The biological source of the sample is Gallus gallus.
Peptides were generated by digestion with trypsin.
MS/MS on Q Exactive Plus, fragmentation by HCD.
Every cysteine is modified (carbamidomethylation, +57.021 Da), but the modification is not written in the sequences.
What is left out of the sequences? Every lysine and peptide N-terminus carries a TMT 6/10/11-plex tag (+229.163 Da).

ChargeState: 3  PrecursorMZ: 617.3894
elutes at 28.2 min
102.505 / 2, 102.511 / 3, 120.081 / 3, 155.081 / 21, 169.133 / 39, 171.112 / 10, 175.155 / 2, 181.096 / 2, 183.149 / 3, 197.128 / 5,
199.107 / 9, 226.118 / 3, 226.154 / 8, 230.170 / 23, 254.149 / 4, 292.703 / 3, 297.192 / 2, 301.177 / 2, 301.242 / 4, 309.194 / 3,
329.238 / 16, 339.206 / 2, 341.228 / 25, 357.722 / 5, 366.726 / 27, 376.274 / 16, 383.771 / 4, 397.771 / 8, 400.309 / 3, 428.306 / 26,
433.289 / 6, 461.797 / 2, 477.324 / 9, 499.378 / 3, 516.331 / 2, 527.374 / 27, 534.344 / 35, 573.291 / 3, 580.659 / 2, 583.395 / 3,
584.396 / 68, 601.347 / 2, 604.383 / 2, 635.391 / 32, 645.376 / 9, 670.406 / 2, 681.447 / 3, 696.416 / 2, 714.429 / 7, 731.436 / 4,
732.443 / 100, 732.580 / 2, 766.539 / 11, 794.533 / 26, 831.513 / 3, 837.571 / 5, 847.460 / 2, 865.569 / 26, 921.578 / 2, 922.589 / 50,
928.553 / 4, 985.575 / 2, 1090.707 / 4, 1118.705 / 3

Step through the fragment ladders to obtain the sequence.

Neutral mass 1849.146 Da (precursor m/z 617.3894, 3+).

Take water plus a proton (19.018) as the start and read the y series from the C-terminus:
y1 376.274: +357.256 = K(+229.16)
y2 477.324: +101.050 = T
y3 534.344: +57.020 = G
y4 635.391: +101.047 = T
y5 732.443: +97.052 = P
y6 831.513: +99.070 = V
Step from the last y ion to MH+: 1018.64 = an unresolved gap

With a proton (1.007) as the starting point, the b ladder from the N-terminus reads:
b1 329.238: +328.231 = V with the terminal +229.16
b2 428.306: +99.068 = V
b3 527.374: +99.068 = V
b4 584.396: +57.022 = G
b5 681.447: +97.051 = P
b6 794.533: +113.086 = L/I
b7 865.569: +71.036 = A
b8 922.589: +57.020 = G
b10 1118.705: +196.116 = a gap that could be P + V

From b 922.589, y 831.513 and the neutral mass: 97.06 = P

Record: peptide VVVGPLAGPVPTGTK, matched; mass 1849.144 Da, calculated. The mass differences alone cannot distinguish L from I.

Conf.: firm
Fragment ions: 155.081 internal GP; 169.133 internal PV-CO; 171.112 internal PT-CO; 181.096 internal PT-H2O; 197.128 internal PV; 199.107 internal PT; 226.118 internal AGP; 230.170 cleaved tag; 254.149 internal VGP; 301.242 a1; 309.194 y4-H2O++; 329.238 b1; 357.722 y5-H2O++; 366.726 y5++; 376.274 y1; 400.309 a2; 428.306 b2; 477.324 y2; 499.378 a3; 516.331 y3-H2O; 527.374 b3; 534.344 y3; 584.396 b4; 635.391 y4; 681.447 b5; 714.429 y5-H2O; 732.443 y5; 766.539 a6; 794.533 b6; 831.513 y6; 837.571 a7; 865.569 b7; 922.589 b8; 1118.705 b10